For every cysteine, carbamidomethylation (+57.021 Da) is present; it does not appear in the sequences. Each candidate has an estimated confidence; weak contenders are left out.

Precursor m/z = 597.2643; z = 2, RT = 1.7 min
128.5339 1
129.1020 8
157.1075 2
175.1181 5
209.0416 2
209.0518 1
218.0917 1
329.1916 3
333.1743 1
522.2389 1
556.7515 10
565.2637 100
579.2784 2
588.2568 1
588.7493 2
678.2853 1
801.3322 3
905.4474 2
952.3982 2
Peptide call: RQEEEEAM[Oxidation]R (90%)
Chemical formula: C45H76N16O20S | Calculated mass: 1192.5143 Da | Intensity explained: 79% | Backbone bonds with an ion: 3 of 8 | Measured neutral mass: 1192.514 Da | Residues whose order the peaks leave open: R1-E5, A7-M8
Annotation:
157.1075	y(1)-H2O
175.1181	y(1)
329.1916	y(3)-CH4SO
522.2389	y(4)
565.2637	prec-CH4SO(2+)
588.2568	prec-H2O(2+)
588.7493	prec-NH3(2+)
801.3322	b(6)

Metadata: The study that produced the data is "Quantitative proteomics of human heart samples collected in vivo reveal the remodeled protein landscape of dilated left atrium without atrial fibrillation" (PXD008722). The sample under study is from Homo sapiens. Sample details: material: right atrium biopsy; clinical group: mitral valve regurgitation; fraction: 3. The protein sample was treated with trypsin for digestion. Instrument = Q Exactive; fragmentation = HCD.